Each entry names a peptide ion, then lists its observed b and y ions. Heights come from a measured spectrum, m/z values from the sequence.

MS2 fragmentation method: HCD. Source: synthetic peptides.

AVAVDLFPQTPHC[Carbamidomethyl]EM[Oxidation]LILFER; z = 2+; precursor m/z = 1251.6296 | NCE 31
<peaks>
171.11 22 "b2"
175.12 20 "y1"
242.15 41 "b3"
304.16 9 "y2"
341.22 14 "b4"
451.23 18 "y3"
456.25 35 "b5"
564.31 32 "y4"
569.33 48 "b6"
677.40 9 "y5"
682.33 4 "y10(2+)"
716.40 29 "b7"
730.85 14 "y11(2+)"
781.38 4 "y12(2+)"
790.48 4 "y6"
893.93 100 "y14(2+)"
967.47 23 "y15(2+)"
1024.01 13 "y16(2+)"
1042.56 7 "b10"
1066.56 3 "y8"
1081.52 3 "y17(2+)"
1226.59 8 "y9"
1460.70 38 "y11"
1561.75 7 "y12"
1786.86 19 "y14"
</peaks>

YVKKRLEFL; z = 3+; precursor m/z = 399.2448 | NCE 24
<peaks>
132.10 25 "y1"
263.14 4 "b2"
279.17 4 "y2"
338.22 1 "b5(2+)"
391.23 1 "b3"
394.76 1 "b6(2+)"
403.25 1 "y6(2+)"
459.28 16 "b7(2+)"
467.30 18 "y7(2+)"
516.83 19 "y8(2+)"
519.33 16 "b4"
532.82 100 "b8(2+)"
677.40 1 "y5"
805.49 1 "y6"
917.56 1 "b7"
</peaks>

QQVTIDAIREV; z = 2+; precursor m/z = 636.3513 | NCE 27
<peaks>
257.12 25 "b2"
356.19 8 "b3"
403.23 17 "y3"
457.24 2 "b4"
458.76 3 "y8(2+)"
508.29 3 "y9(2+)"
516.31 12 "y4"
577.81 9 "b10(2+)"
587.35 31 "y5"
702.38 100 "y6"
815.46 50 "y7"
916.51 99 "y8"
1015.58 69 "y9"
1143.64 2 "y10"
</peaks>

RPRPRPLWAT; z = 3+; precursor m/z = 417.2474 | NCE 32
<peaks>
120.07 100 "y1"
191.10 14 "y2"
205.63 15 "b3(2+)"
254.16 18 "b2"
332.21 10 "b5(2+)"
437.28 44 "b7(2+)"
530.32 69 "b8(2+)"
547.32 14 "y9(2+)"
565.84 39 "b9(2+)"
840.47 16 "y7"
</peaks>

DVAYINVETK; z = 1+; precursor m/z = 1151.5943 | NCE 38
<peaks>
147.11 6 "y1"
215.10 58 "b2"
248.16 14 "y2"
286.14 100 "b3"
377.20 4 "y3"
449.20 21 "b4"
476.27 6 "y4"
562.29 3 "b5"
590.31 7 "y5"
703.40 3 "y6"
775.40 2 "b7"
</peaks>

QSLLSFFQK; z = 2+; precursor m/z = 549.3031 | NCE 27
<peaks>
147.11 11 "y1"
216.10 12 "b2"
275.17 9 "y2"
285.16 1 "y4(2+)"
329.18 10 "b3"
385.22 4 "y6(2+)"
422.24 15 "y3"
441.76 2 "y7(2+)"
442.27 2 "b4"
569.31 26 "y4"
656.34 100 "y5"
676.37 1 "b6"
769.42 44 "y6"
823.43 1 "b7"
882.51 26 "y7"
951.49 2 "b8"
969.54 12 "y8"
</peaks>

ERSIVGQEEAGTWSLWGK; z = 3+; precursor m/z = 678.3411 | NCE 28
<peaks>
147.11 10 "y1"
204.13 51 "y2"
385.71 7 "b7(2+)"
390.21 51 "y3"
450.23 26 "b8(2+)"
486.27 29 "b4"
503.30 10 "y4"
514.75 10 "b9(2+)"
585.34 91 "b5"
590.33 45 "y5"
642.36 26 "b6"
770.42 77 "b7"
776.41 50 "y6"
830.92 9 "y15(2+)"
877.46 20 "y7"
899.46 54 "b8"
934.48 100 "y8"
1005.52 67 "y9"
1028.50 24 "b9"
1099.54 7 "b10"
1134.56 31 "y10"
1156.56 9 "b11"
1257.61 6 "b12"
1263.60 7 "y11"
</peaks>

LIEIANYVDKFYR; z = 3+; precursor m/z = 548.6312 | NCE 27
<peaks>
175.12 1 "y1"
227.18 17 "b2"
307.18 1 "y4(2+)"
338.18 1 "y2"
356.22 5 "b3"
364.69 1 "y5(2+)"
414.22 1 "y6(2+)"
469.30 1 "b4"
485.25 2 "y3"
495.76 2 "y7(2+)"
540.34 1 "b5"
552.78 6 "y8(2+)"
588.30 23 "y9(2+)"
613.35 5 "y4"
644.84 23 "y10(2+)"
654.38 1 "b6"
709.36 100 "y11(2+)"
728.37 4 "y5"
765.90 13 "y12(2+)"
817.45 1 "b7"
827.44 4 "y6"
990.50 3 "y7"
1104.55 2 "y8"
1175.58 3 "y9"
1288.67 1 "y10"
</peaks>

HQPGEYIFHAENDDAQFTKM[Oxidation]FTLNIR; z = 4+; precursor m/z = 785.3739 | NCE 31
<peaks>
175.12 12 "y1"
266.12 100 "b2"
515.33 4 "y4"
519.79 5 "y8(2+)"
549.24 7 "b5"
555.26 12 "b9(2+)"
570.32 8 "y9(2+)"
590.78 7 "b10(2+)"
616.38 10 "y5"
643.85 5 "y10(2+)"
655.30 6 "b11(2+)"
707.88 4 "y11(2+)"
712.30 7 "b6"
712.32 7 "b12(2+)"
723.01 6 "y18(3+)"
743.40 10 "y12(2+)"
763.45 18 "y6"
800.91 4 "y13(2+)"
825.39 8 "b7"
827.35 13 "b14(2+)"
862.87 8 "b15(2+)"
910.48 20 "y7"
915.45 9 "y15(2+)"
926.90 5 "b16(2+)"
958.46 50 "y24(3+)"
972.46 14 "b8"
979.97 8 "y16(2+)"
1015.49 23 "y17(2+)"
1038.58 7 "y8"
1084.02 10 "y18(2+)"
1139.62 9 "y9"
1157.55 9 "y19(2+)"
1286.69 6 "y10"
</peaks>

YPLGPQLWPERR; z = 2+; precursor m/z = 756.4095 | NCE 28
<peaks>
175.12 85 "y1"
261.12 23 "b2"
331.22 100 "y2"
374.21 8 "b3"
431.23 16 "b4"
541.30 18 "y8(2+)"
557.32 21 "y4"
569.81 50 "y9(2+)"
626.35 38 "y10(2+)"
674.88 57 "y11(2+)"
743.39 14 "y5"
769.42 8 "b7"
955.50 16 "b8"
1081.59 6 "y8"
1181.60 40 "b10"
1337.70 42 "b11"
</peaks>

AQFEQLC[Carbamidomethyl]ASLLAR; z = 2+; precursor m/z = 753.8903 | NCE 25
<peaks>
175.12 9 "y1"
200.10 84 "b2"
246.16 24 "y2"
347.17 26 "b3"
359.24 21 "y3"
395.72 1 "y7(2+)"
452.26 1 "y8(2+)"
472.32 14 "y4"
476.21 19 "b4"
516.29 7 "y9(2+)"
559.36 27 "y5"
580.81 3 "y10(2+)"
604.27 14 "b5"
630.39 31 "y6"
654.34 37 "y11(2+)"
717.36 21 "b6"
718.37 9 "y12(2+)"
790.42 100 "y7"
877.39 5 "b7"
903.51 68 "y8"
948.42 5 "b8"
1031.57 57 "y9"
1035.46 3 "b9"
1148.54 3 "b10"
1160.61 43 "y10"
1261.62 2 "b11"
1307.68 64 "y11"
1332.66 2 "b12"
</peaks>

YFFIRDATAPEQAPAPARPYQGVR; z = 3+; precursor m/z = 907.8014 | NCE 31
<peaks>
175.12 98 "y1"
311.14 46 "b2"
438.25 7 "y7(2+)"
458.21 31 "b3"
522.29 15 "y9(2+)"
606.34 29 "y11(2+)"
641.85 20 "y12(2+)"
656.32 6 "b11(2+)"
705.88 100 "y13(2+)"
719.38 36 "y6"
727.39 15 "b5"
755.87 16 "b13(2+)"
804.40 7 "b14(2+)"
818.93 51 "y15(2+)"
842.42 34 "b6"
854.45 32 "y16(2+)"
888.44 12 "b16(2+)"
904.97 43 "y17(2+)"
940.49 68 "y18(2+)"
998.01 55 "y19(2+)"
1002.01 14 "b18(2+)"
1014.50 11 "b8"
1085.54 64 "b9"
1211.66 9 "y11"
1224.61 9 "b22(2+)"
1274.14 24 "b23(2+)"
1311.64 36 "b11"
1510.73 23 "b13"
</peaks>

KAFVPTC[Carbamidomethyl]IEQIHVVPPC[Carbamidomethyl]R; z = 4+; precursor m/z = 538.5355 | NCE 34
<peaks>
175.12 25 "y1"
200.14 3 "b2"
265.13 4 "y4(2+)"
272.17 4 "b5(2+)"
322.69 3 "b6(2+)"
347.21 5 "b3"
432.20 9 "y3"
432.73 15 "y7(2+)"
446.28 55 "b4"
489.27 5 "y8(2+)"
503.26 3 "y12(3+)"
529.26 100 "y4"
543.33 2 "b5"
553.30 5 "y9(2+)"
569.29 2 "y14(3+)"
617.82 28 "y10(2+)"
628.32 41 "y5"
644.38 6 "b6"
674.36 18 "y11(2+)"
727.39 27 "y6"
754.38 10 "y12(2+)"
804.41 7 "b7"
804.90 3 "y13(2+)"
864.45 23 "y7"
977.53 6 "y8"
</peaks>

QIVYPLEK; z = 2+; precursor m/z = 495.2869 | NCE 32
<peaks>
147.11 9 "y1"
242.15 4 "b2"
243.65 1 "y4(2+)"
276.16 10 "y2"
325.18 2 "y5(2+)"
341.22 2 "b3"
374.72 1 "y6(2+)"
389.24 4 "y3"
486.29 100 "y4"
649.36 22 "y5"
748.42 19 "y6"
843.46 1 "b7"
861.51 1 "y7"
</peaks>